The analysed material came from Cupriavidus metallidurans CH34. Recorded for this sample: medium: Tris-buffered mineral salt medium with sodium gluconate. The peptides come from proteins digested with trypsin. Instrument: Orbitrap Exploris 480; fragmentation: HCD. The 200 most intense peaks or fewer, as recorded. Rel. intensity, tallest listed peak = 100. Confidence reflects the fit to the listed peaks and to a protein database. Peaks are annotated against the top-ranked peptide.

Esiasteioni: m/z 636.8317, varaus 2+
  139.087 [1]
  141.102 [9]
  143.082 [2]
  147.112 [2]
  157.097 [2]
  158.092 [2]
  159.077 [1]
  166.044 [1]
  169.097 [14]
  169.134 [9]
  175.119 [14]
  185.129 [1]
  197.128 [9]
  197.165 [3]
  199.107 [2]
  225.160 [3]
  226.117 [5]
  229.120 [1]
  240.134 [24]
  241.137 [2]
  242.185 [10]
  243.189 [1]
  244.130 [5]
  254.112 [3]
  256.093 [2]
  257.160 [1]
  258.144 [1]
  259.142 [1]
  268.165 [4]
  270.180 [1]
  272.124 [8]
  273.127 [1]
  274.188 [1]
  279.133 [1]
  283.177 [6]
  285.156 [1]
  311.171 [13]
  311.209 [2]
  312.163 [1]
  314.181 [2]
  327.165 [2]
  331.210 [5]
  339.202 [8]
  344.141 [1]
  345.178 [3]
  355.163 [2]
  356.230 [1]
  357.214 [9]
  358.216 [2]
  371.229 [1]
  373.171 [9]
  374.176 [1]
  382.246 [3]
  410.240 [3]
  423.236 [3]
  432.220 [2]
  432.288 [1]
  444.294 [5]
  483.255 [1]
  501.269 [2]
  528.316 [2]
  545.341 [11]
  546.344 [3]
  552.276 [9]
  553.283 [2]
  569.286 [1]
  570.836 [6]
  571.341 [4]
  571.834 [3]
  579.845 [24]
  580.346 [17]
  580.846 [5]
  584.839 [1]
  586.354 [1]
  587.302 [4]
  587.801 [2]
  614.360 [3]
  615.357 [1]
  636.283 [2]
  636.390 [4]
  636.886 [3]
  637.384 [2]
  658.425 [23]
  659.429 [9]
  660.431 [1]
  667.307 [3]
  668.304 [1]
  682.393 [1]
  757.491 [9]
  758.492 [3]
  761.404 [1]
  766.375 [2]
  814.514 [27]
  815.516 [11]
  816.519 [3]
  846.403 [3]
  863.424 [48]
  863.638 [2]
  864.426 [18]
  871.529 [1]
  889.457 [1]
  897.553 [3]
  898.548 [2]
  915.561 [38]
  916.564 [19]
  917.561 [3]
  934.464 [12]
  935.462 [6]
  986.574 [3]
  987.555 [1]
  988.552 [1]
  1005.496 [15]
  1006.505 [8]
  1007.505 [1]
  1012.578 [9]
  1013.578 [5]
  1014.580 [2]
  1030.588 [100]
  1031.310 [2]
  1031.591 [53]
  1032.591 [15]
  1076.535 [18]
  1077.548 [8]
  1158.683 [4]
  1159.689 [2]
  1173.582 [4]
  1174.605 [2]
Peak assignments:
y1 +R: 175.119
y3 +FT: 423.236
y4 +E: 552.276
y5 +D: 667.307
y6 +V: 766.375
y7 +P: 863.424
y7^2: 432.220
y8 +A: 934.464
y9 +A: 1005.496
y10 +A: 1076.535
y11 +P: 1173.582
y11^2: 587.302
b2 +VP: 197.128
b3 +A: 268.165
b4 +A: 339.202
b5 +A: 410.240
y1-17: 158.092
y2-17: 259.142
y7-17: 846.403
a2: 169.134
a4: 311.209
a5: 382.246
PAA internal: 240.134
PAAA internal: 311.171
PAA internal isotope: 241.137
y4 isotope: 553.283
y11^2 isotope: 587.801
y7 isotope: 864.426
y8 isotope: 935.462
y9 isotope: 1006.505
y9 2nd isotope: 1007.505
y10 isotope: 1077.548
Likeliest peptide: VPAAAPVDEFTR 99%
PTMs: none
Elemental formula: C57H89N15O18
Monoisotopic mass: 1271.6510 Da
Share of listed intensity explained: 31%
Protein match: Phosphogluconate dehydratase (edd, Q1LPJ5)
Order not fixed by the main ion series: F10-T11